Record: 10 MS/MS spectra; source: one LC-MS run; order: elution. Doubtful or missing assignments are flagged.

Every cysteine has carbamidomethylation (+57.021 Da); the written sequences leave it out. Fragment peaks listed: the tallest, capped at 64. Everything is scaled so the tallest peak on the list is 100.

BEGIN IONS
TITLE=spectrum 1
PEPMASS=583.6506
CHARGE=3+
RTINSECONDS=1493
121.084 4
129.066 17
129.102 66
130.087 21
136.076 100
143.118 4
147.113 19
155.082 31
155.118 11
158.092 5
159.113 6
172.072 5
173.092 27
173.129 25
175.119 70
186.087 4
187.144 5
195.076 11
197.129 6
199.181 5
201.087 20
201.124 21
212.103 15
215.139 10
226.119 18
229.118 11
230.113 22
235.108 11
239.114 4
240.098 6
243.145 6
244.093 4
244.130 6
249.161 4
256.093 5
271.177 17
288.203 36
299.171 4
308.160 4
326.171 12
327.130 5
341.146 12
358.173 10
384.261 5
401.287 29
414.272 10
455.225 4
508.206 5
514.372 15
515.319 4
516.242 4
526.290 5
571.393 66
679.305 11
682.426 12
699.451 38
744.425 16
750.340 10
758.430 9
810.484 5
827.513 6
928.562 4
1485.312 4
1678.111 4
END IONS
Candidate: [+43.0058]-KADSAYAATQQGLILR
Assignment confidence: strong, 90%
Calculated monoisotopic mass: 1747.9217 Da | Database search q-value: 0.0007 | Protein's organism: Vibrio anguillarum | Stretches of unproven order: K1-A2, S4-A5
Labelled peaks: 136.076 = Imm-Y; 155.082 = AT-H2O internal; 158.092 = y1-NH3+; 173.092 = AT internal; 175.119 = y1+; 186.087 = QG internal; 212.103 = TQ-H2O internal; 226.119 = b2-NH3+; 230.113 = TQ internal; 235.108 = AY internal; 243.145 = b2+; 244.130 = AAT internal; 271.177 = y2-NH3+; 288.203 = y2+; 299.171 = QGL internal; 341.146 = b3-NH3+; 358.173 = b3+; 384.261 = y3-NH3+; 401.287 = y3+; 514.372 = y4+; 516.242 = b5+; 571.393 = y5+; 679.305 = b6+; 682.426 = y6-NH3+; 699.451 = y6+; 750.340 = b7+; 810.484 = y7-NH3+; 827.513 = y7+; 928.562 = y8+

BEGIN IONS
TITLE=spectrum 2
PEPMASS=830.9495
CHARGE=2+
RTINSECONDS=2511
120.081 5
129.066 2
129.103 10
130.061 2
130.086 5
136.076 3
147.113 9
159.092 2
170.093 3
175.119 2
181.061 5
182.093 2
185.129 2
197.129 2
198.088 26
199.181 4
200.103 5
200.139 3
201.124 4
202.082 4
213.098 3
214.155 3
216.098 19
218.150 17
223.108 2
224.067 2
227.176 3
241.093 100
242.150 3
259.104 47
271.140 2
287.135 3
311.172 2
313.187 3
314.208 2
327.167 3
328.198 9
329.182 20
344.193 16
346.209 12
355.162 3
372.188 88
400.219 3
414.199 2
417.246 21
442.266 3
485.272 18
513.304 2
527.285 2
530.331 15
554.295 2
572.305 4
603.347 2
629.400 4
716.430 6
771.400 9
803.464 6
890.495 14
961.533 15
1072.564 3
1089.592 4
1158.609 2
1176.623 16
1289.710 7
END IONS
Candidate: [+43.0058]-SQILSQASSSVLAQAK
Assignment confidence: strong, 90%
Calculated monoisotopic mass: 1659.8792 Da | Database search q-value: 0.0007 | Stretches of unproven order: S1-Q2
Labelled peaks: 129.103 = y1-H2O+; 130.086 = y1-NH3+; 147.113 = y1+; 185.129 = LA internal; 198.088 = SQ-H2O internal; 199.181 = IL-CO internal; 200.103 = QA internal; 200.139 = y2-H2O+; 201.124 = y2-NH3+; 214.155 = QI-CO internal; 216.098 = SQ internal; 218.150 = y2+; 227.176 = IL internal; 241.093 = b2-H2O+; 242.150 = QI internal; 259.104 = b2+; 271.140 = AQA internal; 287.135 = SQA internal; 313.187 = LAQ internal; 314.208 = ILS internal; 328.198 = y3-H2O+; 329.182 = y3-NH3+; 344.193 = a3+; 346.209 = y3+; 355.162 = b3-NH3+; 372.188 = b3+; 400.219 = y4-NH3+; 417.246 = y4+; 442.266 = QILS internal; 485.272 = b4+; 513.304 = y5-NH3+; 530.331 = y5+; 554.295 = b5-H2O+; 572.305 = b5+; 629.400 = y6+; 716.430 = y7+; 771.400 = b7+; 803.464 = y8+; 890.495 = y9+; 961.533 = y10+; 1072.564 = y11-NH3+; 1089.592 = y11+; 1158.609 = y12-H2O+; 1176.623 = y12+; 1289.710 = y13+

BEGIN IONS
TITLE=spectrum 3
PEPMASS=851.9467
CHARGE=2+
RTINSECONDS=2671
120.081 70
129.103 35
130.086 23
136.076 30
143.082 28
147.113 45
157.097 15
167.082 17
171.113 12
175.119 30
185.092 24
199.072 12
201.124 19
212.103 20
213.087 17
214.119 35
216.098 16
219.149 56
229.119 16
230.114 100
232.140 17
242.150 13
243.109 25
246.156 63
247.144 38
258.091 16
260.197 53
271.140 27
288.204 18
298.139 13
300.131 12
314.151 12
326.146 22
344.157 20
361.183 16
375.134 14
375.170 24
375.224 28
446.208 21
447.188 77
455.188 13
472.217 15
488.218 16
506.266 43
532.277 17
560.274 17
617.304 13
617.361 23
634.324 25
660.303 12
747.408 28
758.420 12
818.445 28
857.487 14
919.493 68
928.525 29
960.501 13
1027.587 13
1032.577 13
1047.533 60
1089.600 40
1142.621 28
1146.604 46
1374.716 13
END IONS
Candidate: [+43.0058]-VAGTNQGITALQMDIK
Assignment confidence: strong, 85%
Calculated monoisotopic mass: 1701.8720 Da | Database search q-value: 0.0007 | Protein's organism: Vibrio anguillarum | Stretches of unproven order: T4-Q6
Labelled peaks: 129.103 = y1-H2O+; 130.086 = y1-NH3+; 143.082 = b1+; 147.113 = y1+; 212.103 = AGT-H2O internal; 214.119 = b2+; 230.114 = AGT internal; 260.197 = y2+; 271.140 = b3+; 300.131 = NQG internal; 326.146 = TNQ-H2O internal; 344.157 = TNQ internal; 375.134 = QMD internal; 375.224 = y3+; 488.218 = LQMD internal; 506.266 = y4+; 634.324 = y5+; 747.408 = y6+; 818.445 = y7+; 919.493 = y8+; 1032.577 = y9+; 1089.600 = y10+

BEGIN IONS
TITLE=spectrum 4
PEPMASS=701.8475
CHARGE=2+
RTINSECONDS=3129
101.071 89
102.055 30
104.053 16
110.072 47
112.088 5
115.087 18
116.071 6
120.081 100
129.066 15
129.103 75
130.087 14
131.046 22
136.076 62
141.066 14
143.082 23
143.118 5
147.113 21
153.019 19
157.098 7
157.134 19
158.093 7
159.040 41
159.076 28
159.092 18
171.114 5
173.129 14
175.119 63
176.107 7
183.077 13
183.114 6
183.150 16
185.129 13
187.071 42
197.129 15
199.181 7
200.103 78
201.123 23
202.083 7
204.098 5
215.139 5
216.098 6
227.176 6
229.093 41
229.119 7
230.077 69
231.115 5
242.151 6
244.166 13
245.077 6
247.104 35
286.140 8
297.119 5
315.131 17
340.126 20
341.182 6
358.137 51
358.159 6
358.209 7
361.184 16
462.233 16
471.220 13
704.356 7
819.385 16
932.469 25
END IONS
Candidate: [+43.0058]-DAQIIDELTGER
Assignment confidence: strong, 85%
Calculated monoisotopic mass: 1401.6736 Da | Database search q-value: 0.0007 | Protein's organism: Vibrio anguillarum | Stretches of unproven order: E7-L8, G10-E11
Labelled peaks: 101.071 = Imm-Q; 102.055 = Imm-E; 112.088 = Imm-R-NH3; 131.046 = a1+; 158.093 = y1-NH3+; 159.040 = b1+; 175.119 = y1+; 202.083 = a2+; 230.077 = b2+; 340.126 = b3-H2O+; 358.137 = b3+; 358.159 = IDE internal; 361.184 = y3+; 462.233 = y4+; 471.220 = b4+; 704.356 = y6+; 819.385 = y7+; 932.469 = y8+

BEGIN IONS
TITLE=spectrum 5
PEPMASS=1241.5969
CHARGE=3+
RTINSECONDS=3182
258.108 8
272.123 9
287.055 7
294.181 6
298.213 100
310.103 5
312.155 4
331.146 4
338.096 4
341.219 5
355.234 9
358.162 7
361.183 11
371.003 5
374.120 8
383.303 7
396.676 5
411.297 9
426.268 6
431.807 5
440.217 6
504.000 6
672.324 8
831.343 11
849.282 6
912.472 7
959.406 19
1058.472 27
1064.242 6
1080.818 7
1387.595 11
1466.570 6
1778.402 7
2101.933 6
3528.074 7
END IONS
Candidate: ALLLQEDEIVLNTHSISDDQVEAEVQCFYDAR with an M+2 precursor
Assignment confidence: weak, 45%
Also possible: ALLLQEDEIVLN[+0.9840]THSISDDQVEAEVQCFYDAR with an M+1 precursor (very weak, 35%); ALLLQEDEIVLNTHSISDDQ[+0.9840]VEAEVQCFYDAR with an M+1 precursor (very weak, 10%)
Protein's organism: Vibrio anguillarum
Labelled peaks for the first candidate: 258.108 = QE internal; 298.213 = b3+; 355.234 = LLQ internal; 358.162 = DEI internal; 361.183 = y3+; 374.120 = EDE internal; 383.303 = a4+; 411.297 = b4+; 831.343 = y6+; 912.472 = b8+; 959.406 = y7+; 1058.472 = y8+; 1387.595 = y11+

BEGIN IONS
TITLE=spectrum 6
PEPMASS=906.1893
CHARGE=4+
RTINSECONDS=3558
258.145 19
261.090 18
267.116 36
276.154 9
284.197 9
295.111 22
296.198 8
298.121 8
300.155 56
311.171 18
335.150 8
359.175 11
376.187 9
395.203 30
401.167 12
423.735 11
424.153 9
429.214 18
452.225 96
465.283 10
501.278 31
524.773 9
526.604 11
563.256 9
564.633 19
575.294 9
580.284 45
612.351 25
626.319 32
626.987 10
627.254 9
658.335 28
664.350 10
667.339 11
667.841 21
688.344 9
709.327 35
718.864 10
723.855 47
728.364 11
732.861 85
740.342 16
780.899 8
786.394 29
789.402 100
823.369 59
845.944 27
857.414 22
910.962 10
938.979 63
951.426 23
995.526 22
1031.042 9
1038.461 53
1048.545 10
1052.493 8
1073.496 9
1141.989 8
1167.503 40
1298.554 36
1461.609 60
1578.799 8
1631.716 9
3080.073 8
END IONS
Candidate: HTLLFPHAMTPSMLLEGLAVYMESQNEQGYGR with an M+1 precursor
Assignment confidence: very strong, 99%
Calculated monoisotopic mass: 3619.7262 Da | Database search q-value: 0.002 | Stretches of unproven order: H1-L4, P6-H7, A8-M9, P11-S12, E16-G17, Y30-R32
Labelled peaks: 261.090 = ME internal; 267.116 = YM-CO internal; 284.197 = LAV internal; 295.111 = YM internal; 300.155 = LEG internal; 395.203 = y3+; 423.735 = b7++; 424.153 = YME internal; 429.214 = PSML internal; 452.225 = y4+; 465.283 = b4+; 524.773 = b9++; 526.604 = b14+++; 563.256 = y5-NH3+; 575.294 = b10++; 580.284 = y5+; 612.351 = b5+; 626.319 = b17+++; 658.335 = b12-H2O++; 667.339 = b12++; 667.841 = b12++ iso1; 709.327 = y6+; 723.855 = b13-H2O++; 732.861 = b13++; 789.402 = b14++; 823.369 = y7+; 845.944 = b15++; 938.979 = b17++; 951.426 = y8+; 995.526 = b18++; 1031.042 = b19++; 1038.461 = y9+; 1048.545 = b9+; 1167.503 = y10+; 1298.554 = y11+; 1461.609 = y12+; 1631.716 = y14+

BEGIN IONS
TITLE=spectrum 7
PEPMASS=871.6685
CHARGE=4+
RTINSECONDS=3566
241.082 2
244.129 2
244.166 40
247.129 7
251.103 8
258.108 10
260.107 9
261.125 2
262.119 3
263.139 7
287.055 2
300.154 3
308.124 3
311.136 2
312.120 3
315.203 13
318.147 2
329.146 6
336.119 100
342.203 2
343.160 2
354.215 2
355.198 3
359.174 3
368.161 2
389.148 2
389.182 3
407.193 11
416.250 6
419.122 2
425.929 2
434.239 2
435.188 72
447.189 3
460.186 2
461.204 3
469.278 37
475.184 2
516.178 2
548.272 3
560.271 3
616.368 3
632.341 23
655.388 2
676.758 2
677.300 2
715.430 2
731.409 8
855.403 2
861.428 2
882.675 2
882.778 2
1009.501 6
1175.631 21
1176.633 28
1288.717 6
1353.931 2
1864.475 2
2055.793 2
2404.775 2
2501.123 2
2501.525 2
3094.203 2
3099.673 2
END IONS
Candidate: VMQEAYFGLFNGTTEDKWGWLDYVYPQPK with an M+1 precursor
Assignment confidence: weak, 50%
Also possible: VMQEAYFGLFN[+0.9840]GTTEDKWGWLDYVYPQPK (very weak, 10%)
Labelled peaks for the first candidate: 244.166 = y2+; 311.136 = QEA-H2O internal; 329.146 = QEA internal; 354.215 = y3-H2O+; 355.198 = y3-NH3+; 359.174 = b3+; 368.161 = YFG internal; 389.148 = MQE internal; 389.182 = YPQ internal; 460.186 = MQEA internal; 469.278 = y4+; 632.341 = y5+; 731.409 = y6+; 1009.501 = y8+

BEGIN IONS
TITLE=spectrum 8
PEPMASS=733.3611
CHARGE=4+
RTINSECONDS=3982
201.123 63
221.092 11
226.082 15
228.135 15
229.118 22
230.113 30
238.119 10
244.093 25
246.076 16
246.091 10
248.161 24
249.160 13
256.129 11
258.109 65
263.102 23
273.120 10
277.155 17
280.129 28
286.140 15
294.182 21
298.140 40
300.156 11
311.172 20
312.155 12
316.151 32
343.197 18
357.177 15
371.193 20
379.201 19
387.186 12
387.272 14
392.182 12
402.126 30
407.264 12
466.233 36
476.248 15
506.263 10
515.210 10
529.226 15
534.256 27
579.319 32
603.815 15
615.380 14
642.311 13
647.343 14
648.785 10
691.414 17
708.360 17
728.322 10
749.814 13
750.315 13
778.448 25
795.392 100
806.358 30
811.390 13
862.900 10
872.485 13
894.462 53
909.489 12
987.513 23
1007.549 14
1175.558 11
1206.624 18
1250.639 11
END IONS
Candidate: LSDLAPTMLALSNM[+15.9949]DIPAEMSGQVLFK, carrying a sodium ion in place of a proton (+21.982 Da) at an undetermined site
Assignment confidence: very weak, 30%
Also possible: LSDLAPTM[+15.9949]LALSNMDIPAEMSGQVLFK, carrying a sodium ion in place of a proton (+21.982 Da) at an undetermined site (very weak, 10%)
Labelled peaks for the first candidate: 201.123 = b2+; 273.120 = SGQ internal; 277.155 = y2-NH3+; 294.182 = y2+; 298.140 = b3-H2O+; 300.156 = DLA internal; 316.151 = b3+; 387.186 = SDLA internal; 407.264 = y3+; 579.319 = b6-H2O+; 603.815 = y11++; 691.414 = y6+; 778.448 = y7+; 909.489 = y8+; 1206.624 = y11+

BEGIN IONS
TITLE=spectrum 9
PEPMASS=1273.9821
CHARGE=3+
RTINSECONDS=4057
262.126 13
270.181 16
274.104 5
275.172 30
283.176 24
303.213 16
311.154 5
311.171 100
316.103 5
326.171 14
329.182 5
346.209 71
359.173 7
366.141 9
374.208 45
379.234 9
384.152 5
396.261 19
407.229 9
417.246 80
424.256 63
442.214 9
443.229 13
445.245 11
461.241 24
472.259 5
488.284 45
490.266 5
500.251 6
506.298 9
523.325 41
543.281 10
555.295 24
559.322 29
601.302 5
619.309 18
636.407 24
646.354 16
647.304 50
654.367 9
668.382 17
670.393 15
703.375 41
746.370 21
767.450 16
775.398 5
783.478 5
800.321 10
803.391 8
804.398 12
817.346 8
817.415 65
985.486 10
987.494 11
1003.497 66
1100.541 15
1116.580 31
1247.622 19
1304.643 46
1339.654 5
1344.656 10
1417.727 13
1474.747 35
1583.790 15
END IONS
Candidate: LMPNVLVFNSDNPAAP[+15.9949]YLSGEVGLGMLWNGSAAAAQK with an M+1 precursor
Assignment confidence: strong, 85%
Calculated monoisotopic mass: 3817.8808 Da | Stretches of unproven order: L1-V5, F8-N12, P13-A15, P16-V22, Q36-K37
Labelled peaks: 270.181 = VGL internal; 274.104 = SGE internal; 275.172 = y2+; 311.171 = PNV internal; 329.182 = y3-NH3+; 346.209 = y3+; 359.173 = GLGM internal; 417.246 = y4+; 424.256 = PNVL internal; 442.214 = MPNV internal; 461.241 = AP[+15.9949]YL internal; 488.284 = y5+; 523.325 = PNVLV internal; 555.295 = b5+; 559.322 = y6+; 646.354 = y7+; 668.382 = b6+; 670.393 = PNVLVF internal; 703.375 = y8+; 767.450 = b7+; 817.415 = y9+; 985.486 = y10-H2O+; 1003.497 = y10+; 1116.580 = y11+; 1247.622 = y12+; 1304.643 = y13+; 1344.656 = b12+; 1417.727 = y14+; 1474.747 = y15+; 1583.790 = b15+

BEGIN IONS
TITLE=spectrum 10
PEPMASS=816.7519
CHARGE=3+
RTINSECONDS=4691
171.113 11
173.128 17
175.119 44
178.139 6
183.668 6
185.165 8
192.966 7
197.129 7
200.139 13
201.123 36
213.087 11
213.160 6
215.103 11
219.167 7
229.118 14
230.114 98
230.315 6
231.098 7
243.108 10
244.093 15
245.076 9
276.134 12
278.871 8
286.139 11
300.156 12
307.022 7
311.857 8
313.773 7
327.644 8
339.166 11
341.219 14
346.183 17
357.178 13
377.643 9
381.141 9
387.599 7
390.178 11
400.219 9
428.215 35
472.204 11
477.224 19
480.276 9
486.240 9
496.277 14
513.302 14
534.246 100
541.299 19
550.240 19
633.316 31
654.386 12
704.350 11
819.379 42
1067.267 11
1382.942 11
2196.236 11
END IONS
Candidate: IGADALIFQNLEDLVDAVGM[+15.9949]GNR with an M+1 precursor
Assignment confidence: strong, 90%
Calculated monoisotopic mass: 2446.2162 Da | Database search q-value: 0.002 | Protein's organism: Vibrio anguillarum | Stretches of unproven order: I1-G2, A3-D4, F8-V18, G19-M20, G21-N22
Labelled peaks: 171.113 = b2+; 175.119 = y1+; 244.093 = GAD internal; 286.139 = VDA internal; 300.156 = DAL internal; 339.166 = b4-H2O+; 346.183 = y3+; 357.178 = b4+; 390.178 = FQN internal; 400.219 = a5+; 428.215 = b5+; 472.204 = NLED internal; 486.240 = y5-CH4SO+; 513.302 = a6+; 541.299 = b6+; 550.240 = y5+; 654.386 = b7+

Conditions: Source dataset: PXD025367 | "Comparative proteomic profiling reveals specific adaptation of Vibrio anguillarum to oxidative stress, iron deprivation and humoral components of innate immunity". The sample derives from Vibrio anguillarum. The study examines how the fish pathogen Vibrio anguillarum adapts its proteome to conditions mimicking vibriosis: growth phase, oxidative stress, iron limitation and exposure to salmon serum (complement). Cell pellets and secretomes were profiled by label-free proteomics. Digested with trypsin. Peptides were fragmented with HCD and the spectra were recorded on Q Exactive.